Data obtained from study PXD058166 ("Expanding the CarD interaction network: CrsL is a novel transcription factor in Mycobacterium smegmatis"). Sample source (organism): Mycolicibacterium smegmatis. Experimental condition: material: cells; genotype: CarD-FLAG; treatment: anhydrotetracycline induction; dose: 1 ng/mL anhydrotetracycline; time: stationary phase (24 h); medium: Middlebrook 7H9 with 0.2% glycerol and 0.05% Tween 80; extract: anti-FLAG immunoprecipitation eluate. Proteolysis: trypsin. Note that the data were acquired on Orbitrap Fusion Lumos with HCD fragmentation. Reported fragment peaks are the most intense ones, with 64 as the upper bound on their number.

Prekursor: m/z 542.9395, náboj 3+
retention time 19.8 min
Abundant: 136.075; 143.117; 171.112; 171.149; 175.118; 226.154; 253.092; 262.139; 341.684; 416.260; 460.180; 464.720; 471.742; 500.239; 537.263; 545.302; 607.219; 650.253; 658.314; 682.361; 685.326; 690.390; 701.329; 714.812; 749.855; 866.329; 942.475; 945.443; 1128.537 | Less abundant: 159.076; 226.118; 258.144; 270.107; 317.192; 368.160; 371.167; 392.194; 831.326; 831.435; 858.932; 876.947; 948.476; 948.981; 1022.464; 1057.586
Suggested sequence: KPSWGEPYHEVAAR
How sure: firm
Runners-up: nothing close
Mods: none | Formula: C74H107N21O21 | Monoisotopic mass: 1625.7950 Da | Intensity explained: 62% | Protein match: Phosphoglycerate mutase (MSMEI_0944, I7G4H8) | Protein positions: 114-127 | Order taken from the database: S3-W4, G5-E6, P7-Y8
Peak annotations:
mz,ion
175.118,y1
317.192,y3
416.260,y4
545.302,y5
682.361,y6
341.684,y6++
942.475,y8
471.742,y8++
1128.537,y10
701.329,y12++
749.855,y13++
500.239,y13+++
226.154,b2
685.326,b6
945.443,b8
537.263,precursor-NH3+++
143.117,internal-VA-CO
171.112,internal-VA
371.167,internal-PSW
460.180,internal-SWGE
136.075,Y immonium